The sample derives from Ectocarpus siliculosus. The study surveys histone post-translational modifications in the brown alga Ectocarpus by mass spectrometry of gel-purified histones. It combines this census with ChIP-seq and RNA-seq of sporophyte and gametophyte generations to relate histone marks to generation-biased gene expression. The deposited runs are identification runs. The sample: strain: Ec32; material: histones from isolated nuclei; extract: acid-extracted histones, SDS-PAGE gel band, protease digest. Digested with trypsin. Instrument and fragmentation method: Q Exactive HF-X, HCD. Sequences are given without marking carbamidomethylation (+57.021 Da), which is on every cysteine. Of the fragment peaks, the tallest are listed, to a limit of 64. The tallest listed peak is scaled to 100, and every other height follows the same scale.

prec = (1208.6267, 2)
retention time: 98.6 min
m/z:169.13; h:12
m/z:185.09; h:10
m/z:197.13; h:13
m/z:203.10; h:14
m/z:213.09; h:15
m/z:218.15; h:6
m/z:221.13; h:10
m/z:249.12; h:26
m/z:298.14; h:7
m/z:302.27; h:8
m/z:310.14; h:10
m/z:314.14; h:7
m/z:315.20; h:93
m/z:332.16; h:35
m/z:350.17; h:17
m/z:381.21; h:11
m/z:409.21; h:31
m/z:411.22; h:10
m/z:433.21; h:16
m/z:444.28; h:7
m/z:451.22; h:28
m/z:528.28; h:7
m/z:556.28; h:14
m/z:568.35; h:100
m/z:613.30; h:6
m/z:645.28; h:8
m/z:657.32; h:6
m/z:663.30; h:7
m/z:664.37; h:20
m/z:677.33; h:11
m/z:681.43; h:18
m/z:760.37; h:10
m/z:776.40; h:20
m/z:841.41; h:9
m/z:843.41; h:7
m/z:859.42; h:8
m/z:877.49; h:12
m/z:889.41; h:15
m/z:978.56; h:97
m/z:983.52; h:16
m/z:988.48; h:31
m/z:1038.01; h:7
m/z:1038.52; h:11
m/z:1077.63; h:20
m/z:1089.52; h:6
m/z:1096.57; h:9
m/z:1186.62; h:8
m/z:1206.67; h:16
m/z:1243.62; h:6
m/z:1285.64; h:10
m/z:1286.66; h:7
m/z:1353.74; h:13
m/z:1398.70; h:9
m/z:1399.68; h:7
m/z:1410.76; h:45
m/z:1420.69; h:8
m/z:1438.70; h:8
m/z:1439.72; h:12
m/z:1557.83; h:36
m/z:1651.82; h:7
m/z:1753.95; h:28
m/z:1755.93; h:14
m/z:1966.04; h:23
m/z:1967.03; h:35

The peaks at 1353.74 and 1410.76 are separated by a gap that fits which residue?
Here the gap is 57.02, a match for glycine (G) with its residue mass of 57.02.

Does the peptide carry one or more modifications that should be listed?
No modifications to list.

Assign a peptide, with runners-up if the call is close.
TTFTPDPVFGFEVPAELPGVPAK
Confidence: almost certain, 99%

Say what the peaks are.
internal PV-CO = 169.13; b2-H2O = 185.09; internal PV = 197.13; b2 = 203.10; internal PD = 213.09; y2 = 218.15; internal TF-CO = 221.13; internal TF = 249.12; internal PAE = 298.14; internal PDP = 310.14; internal TPD = 314.14; y3 = 315.20; b3-H2O = 332.16; b3 = 350.17; internal PDPV = 409.21; internal PAEL = 411.22; b4-H2O = 433.21; b4 = 451.22; internal PDPVF = 556.28; y6 = 568.35; internal PDPVFG = 613.30; b6-H2O = 645.28; b6 = 663.30; internal PVFGFE = 677.33; y7 = 681.43; b8-H2O = 841.41; b8 = 859.42; y17++ = 877.49; y10 = 978.56; y19++ = 983.52; b9-H2O = 988.48; y11 = 1077.63; y12 = 1206.67; y13 = 1353.74; y14 = 1410.76; b13-H2O = 1420.69; b13 = 1438.70; y15 = 1557.83; y17 = 1753.95; y19 = 1966.04; y19 13C = 1967.03

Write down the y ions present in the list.
y2, y3, y6, y7, y10, y11, y12, y13, y14, y15, y17 and y19.

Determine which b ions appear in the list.
b2, b3, b4, b6, b8 and b13.

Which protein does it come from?
phosphoenolpyruvate carboxykinase (ATP) (Esi_0035_0144, D7FYY3), residues 508 to 530.

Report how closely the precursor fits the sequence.
The calculated m/z comes out at 1208.6254, for an error of +1.1 ppm.